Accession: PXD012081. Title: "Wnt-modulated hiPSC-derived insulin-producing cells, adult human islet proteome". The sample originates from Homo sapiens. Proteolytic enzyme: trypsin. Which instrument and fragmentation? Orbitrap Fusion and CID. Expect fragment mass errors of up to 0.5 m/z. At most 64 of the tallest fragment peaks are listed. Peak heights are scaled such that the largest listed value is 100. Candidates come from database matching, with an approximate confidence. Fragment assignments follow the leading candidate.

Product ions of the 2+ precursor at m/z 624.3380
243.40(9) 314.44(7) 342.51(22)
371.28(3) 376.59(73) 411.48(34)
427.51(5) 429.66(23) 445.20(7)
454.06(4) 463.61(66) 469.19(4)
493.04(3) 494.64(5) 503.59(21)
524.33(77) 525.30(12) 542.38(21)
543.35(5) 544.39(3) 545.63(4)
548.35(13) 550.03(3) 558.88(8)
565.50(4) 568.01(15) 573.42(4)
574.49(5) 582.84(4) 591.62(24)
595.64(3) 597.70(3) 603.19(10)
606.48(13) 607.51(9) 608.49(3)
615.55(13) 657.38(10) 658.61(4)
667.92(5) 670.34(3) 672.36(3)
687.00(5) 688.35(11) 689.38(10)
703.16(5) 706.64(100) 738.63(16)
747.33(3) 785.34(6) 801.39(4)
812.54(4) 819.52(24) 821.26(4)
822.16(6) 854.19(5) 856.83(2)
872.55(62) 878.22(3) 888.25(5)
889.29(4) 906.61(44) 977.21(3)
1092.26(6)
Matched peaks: 376.59 is y1, 463.61 is y2, 591.62 is y3, 706.64 is y4, 819.52 is y5, 906.61 is y6, 454.06 is y6^2, 503.59 is y7^2, 568.01 is y8^2, 243.40 is b2, 342.51 is b3, 429.66 is b4, 542.38 is b5, 657.38 is b6, 872.55 is b8, 574.49 is y3-NH3, 411.48 is b4-H2O, 314.44 is a3, 615.55 is prec-H2O^2, 543.35 is b5 13C
Top hit: [Acetyl]-AEVSIDQSK[TMT6plex]
Confidence: 0.99
Not ruled out: none in contention
Mods: acetylation on the N-terminus and a TMT 6/10/11-plex tag on K9
Monoisotopic mass: 1246.6608 Da
Error: +0.5 ppm
Intensity explained: 65%
Order not shown by the fragments: none